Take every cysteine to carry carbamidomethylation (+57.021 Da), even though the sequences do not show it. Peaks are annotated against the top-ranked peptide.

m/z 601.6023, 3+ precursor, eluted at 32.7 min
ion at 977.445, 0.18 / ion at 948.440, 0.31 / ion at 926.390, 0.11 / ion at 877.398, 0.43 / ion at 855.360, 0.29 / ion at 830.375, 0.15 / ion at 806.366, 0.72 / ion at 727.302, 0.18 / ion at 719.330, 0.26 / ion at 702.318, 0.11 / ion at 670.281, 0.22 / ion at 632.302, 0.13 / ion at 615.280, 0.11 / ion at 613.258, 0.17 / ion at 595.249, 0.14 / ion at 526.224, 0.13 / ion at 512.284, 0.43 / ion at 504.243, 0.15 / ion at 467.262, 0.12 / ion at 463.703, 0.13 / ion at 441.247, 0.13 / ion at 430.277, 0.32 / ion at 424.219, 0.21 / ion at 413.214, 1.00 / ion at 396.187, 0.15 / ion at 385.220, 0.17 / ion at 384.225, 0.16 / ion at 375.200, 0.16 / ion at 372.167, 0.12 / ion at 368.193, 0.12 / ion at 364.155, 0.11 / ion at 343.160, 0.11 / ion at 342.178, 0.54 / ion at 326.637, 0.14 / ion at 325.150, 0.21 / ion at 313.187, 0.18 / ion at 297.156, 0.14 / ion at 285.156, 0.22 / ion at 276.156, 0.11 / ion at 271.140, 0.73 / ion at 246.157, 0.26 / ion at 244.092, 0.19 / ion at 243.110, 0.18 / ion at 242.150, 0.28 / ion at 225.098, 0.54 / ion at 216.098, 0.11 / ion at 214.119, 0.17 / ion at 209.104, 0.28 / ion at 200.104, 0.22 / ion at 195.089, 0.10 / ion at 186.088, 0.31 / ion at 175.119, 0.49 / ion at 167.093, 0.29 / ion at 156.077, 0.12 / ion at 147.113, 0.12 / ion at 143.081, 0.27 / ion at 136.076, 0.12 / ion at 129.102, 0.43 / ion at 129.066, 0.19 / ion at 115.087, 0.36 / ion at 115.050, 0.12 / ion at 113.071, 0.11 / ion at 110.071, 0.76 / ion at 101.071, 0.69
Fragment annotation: [(175.119, "y1"), (246.157, "y2"), (375.200, "y3"), (504.243, "y4"), (632.302, "y5"), (719.330, "y6"), (806.366, "y7"), (877.398, "y8"), (948.440, "y9"), (209.104, "b2"), (526.224, "b5"), (613.258, "b6"), (670.281, "b7"), (727.302, "b8"), (364.155, "b8 2+"), (855.360, "b9"), (926.390, "b10"), (463.703, "b10 2+"), (615.280, "y5-NH3"), (595.249, "b6-H2O"), (326.637, "b7-H2O 2+"), (243.110, "internal GGQ"), (271.140, "internal QAA"), (101.071, "Imm-Q"), (110.071, "Imm-H")]
Plausible peptides:
- HAETSSGGQAASSQEQ[Deamidated]AR (high)
Calculated monoisotopic mass: 1801.7827 Da; Precursor error: +1.3 ppm; Intensity explained: 45%; Bonds covered: 14 of 17; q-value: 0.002; Protein's organism: Homo sapiens; Measured neutral mass: 1801.785 Da; Residues the ladder does not order: H1-A2, E3-S5

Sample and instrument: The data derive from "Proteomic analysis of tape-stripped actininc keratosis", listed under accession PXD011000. Sample source (organism): Homo sapiens. The sample was digested using trypsin. Spectra from Q Exactive, fragmentation method HCD.